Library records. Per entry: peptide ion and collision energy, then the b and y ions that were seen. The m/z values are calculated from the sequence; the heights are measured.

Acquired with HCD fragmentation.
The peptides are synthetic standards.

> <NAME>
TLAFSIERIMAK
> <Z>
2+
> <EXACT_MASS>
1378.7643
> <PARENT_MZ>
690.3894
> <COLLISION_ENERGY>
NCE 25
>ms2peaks
> 147.113[390] y1+
> 215.139[819] b2+
> 218.150[440] y2+
> 286.176[589] b3+
> 349.190[210] y3+
> 433.245[80] b4+
> 459.756[140] b8++
> 462.274[60] y4+
> 474.271[60] y8++
> 516.298[60] b9++
> 520.277[50] b5+
> 547.805[350] y9++
> 581.818[40] b10++
> 583.324[999] y10++
> 617.337[40] b11++
> 618.376[220] y5+
> 633.361[30] b6+
> 639.866[120] y11++
> 747.418[260] y6+
> 762.403[40] b7+
> 860.502[220] y7+
> 918.504[90] b8+
> 947.534[629] y8+
> 1031.588[200] b9+
> 1094.603[430] y9+
> 1162.629[380] b10+
> 1165.640[569] y10+
> 1233.666[340] b11+

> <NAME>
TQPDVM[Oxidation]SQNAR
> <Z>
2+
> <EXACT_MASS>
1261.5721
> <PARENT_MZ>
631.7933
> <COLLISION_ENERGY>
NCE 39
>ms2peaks
> 175.119[250] y1+
> 230.114[999] b2+
> 246.156[107] y2+
> 360.199[143] y3+
> 488.258[214] y4+
> 517.240[606] y9++
> 575.290[892] y5+
> 722.325[464] y6+
> 821.393[500] y7+
> 936.420[464] y8+
> 1033.473[892] y9+

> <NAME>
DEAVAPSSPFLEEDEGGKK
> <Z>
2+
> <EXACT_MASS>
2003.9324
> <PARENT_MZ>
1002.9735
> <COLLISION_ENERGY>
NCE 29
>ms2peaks
> 147.113[30] y1+
> 245.077[330] b2+
> 316.114[999] b3+
> 389.251[40] y4+
> 415.182[450] b4+
> 486.219[170] b5+
> 518.293[70] y5+
> 624.809[60] y11++
> 633.320[50] y6+
> 668.325[70] y12++
> 711.841[30] y13++
> 757.336[30] b8+
> 760.367[539] y14++
> 762.363[70] y7+
> 795.886[300] y15++
> 845.420[20] y16++
> 880.939[20] y17++
> 891.405[90] y8+
> 945.460[40] y18++
> 1004.490[50] y9+
> 1151.558[30] y10+
> 1248.611[220] y11+
> 1335.643[50] y12+
> 1422.675[40] y13+
> 1519.728[230] y14+
> 1590.765[30] y15+

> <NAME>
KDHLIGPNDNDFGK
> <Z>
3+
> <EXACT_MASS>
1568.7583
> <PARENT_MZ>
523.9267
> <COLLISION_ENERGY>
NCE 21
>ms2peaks
> 304.182[285] b5++
> 351.203[285] y3+
> 453.701[428] y8++
> 482.212[999] y9++
> 494.272[143] b4+
> 538.754[285] y10++
> 607.356[428] b5+
> 610.289[428] b11++

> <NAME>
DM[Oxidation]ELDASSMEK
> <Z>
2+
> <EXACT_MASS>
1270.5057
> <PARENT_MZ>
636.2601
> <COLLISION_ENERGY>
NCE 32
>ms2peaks
> 147.113[260] y1+
> 263.070[719] b2+
> 276.155[210] y2+
> 392.112[589] b3+
> 407.196[180] y3+
> 494.228[250] y4+
> 505.196[50] b4+
> 581.260[340] y5+
> 652.297[460] y6+
> 767.324[999] y7+
> 880.408[749] y8+
> 1009.451[819] y9+

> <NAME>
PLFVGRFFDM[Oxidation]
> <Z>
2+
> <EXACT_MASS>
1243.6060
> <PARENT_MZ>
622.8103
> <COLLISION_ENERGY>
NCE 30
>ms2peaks
> 166.053[90] y1+
> 211.144[849] b2+
> 281.080[90] y2+
> 358.213[360] b3+
> 428.149[20] y3+
> 457.281[40] b4+
> 517.742[30] y8++
> 540.287[70] b9++
> 575.217[20] y4+
> 670.404[30] b6+
> 731.318[20] y5+
> 788.340[430] y6+
> 817.472[40] b7+
> 887.408[430] y7+
> 964.540[70] b8+
> 1034.476[999] y8+
> 1079.567[80] b9+
> 1147.560[240] y9+

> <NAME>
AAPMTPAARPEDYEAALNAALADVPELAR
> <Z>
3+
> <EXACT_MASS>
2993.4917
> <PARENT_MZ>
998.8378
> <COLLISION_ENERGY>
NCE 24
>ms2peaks
> 143.081[20] b2+
> 175.119[50] y1+
> 240.134[30] b3+
> 246.156[60] y2+
> 359.240[30] y3+
> 371.175[20] b4+
> 472.222[140] b5+
> 488.283[20] y4+
> 492.280[10] y9++
> 569.275[10] b6+
> 585.336[699] y5+
> 640.312[10] b7+
> 684.404[340] y6+
> 711.349[20] b8+
> 750.843[220] b14++
> 786.362[210] b15++
> 799.431[669] y7+
> 821.880[340] b16++
> 867.451[40] b9+
> 870.468[999] y8+
> 878.422[180] b17++
> 935.444[340] b18++
> 951.484[40] y18++
> 970.962[739] b19++
> 983.552[639] y9+
> 1006.481[420] b20++
> 1054.589[579] y10+
> 1063.023[200] b21++
> 1064.531[20] y20++
> 1098.541[70] b22++
> 1125.626[240] y11+
> 1142.582[10] y21++
> 1156.055[80] b23++
> 1205.589[60] b24++
> 1208.573[20] b12+
> 1239.669[340] y12+
> 1254.115[40] b25++
> 1262.146[190] y24++
> 1312.669[50] y25++
> 1352.753[60] y13+
> 1378.190[10] y26++
> 1423.790[20] y14+
> 1426.716[20] y27++
> 1500.679[60] b14+
> 1571.716[40] b15+
> 1642.753[60] b16+
> 1755.837[40] b17+